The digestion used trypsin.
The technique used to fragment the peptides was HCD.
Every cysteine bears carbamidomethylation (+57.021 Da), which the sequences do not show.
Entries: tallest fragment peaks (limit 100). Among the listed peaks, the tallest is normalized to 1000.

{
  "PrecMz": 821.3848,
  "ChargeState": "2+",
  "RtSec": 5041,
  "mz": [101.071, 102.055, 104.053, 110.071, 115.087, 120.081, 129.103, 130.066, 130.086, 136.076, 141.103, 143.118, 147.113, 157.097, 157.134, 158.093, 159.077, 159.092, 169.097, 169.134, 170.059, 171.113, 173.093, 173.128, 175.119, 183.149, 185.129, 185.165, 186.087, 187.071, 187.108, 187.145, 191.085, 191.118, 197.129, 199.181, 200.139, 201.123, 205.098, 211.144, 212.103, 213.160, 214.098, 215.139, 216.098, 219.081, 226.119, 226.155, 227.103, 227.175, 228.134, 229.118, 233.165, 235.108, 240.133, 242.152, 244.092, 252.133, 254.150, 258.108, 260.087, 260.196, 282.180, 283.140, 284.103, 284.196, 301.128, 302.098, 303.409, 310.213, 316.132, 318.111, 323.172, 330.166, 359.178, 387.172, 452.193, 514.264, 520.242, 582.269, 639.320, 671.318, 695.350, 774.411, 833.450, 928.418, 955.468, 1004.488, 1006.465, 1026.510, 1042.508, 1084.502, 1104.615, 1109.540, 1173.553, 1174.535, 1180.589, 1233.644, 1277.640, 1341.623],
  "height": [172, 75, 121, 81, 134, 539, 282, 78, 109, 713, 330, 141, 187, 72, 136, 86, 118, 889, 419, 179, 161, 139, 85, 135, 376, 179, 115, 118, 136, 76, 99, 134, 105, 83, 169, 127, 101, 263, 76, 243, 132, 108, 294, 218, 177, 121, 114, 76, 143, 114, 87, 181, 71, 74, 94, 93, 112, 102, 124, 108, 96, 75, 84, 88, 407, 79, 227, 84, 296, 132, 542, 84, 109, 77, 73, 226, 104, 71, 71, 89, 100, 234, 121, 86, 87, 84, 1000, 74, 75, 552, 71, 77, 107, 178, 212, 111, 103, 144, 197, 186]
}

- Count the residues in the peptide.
  Number of residues: 13.

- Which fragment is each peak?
  m/z 175.12: y1 +R
m/z 582.27: y4 +FME
m/z 695.35: y5 +I
m/z 955.47: y7 +PY
m/z 1026.51: y8 +A
m/z 1173.55: y9 +M(ox)
m/z 1341.62: y11 +PA
m/z 671.32: y11++
m/z 301.13: b2 +WN
m/z 158.09: y1-NH3
m/z 1109.54: y9-CH4SO
m/z 1277.64: y11-CH4SO
m/z 639.32: y11-CH4SO++
m/z 284.10: b2-NH3
m/z 452.19: b4-NH3
m/z 283.14: NPA internal
m/z 316.13: PAM(ox) internal
m/z 387.17: PAM(ox)A internal
m/z 102.06: immonium E
m/z 104.05: immonium M
m/z 120.08: immonium F
m/z 136.08: immonium Y
m/z 159.09: immonium W

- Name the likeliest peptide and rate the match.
    WNPAM(ox)APYIFMER | 0.99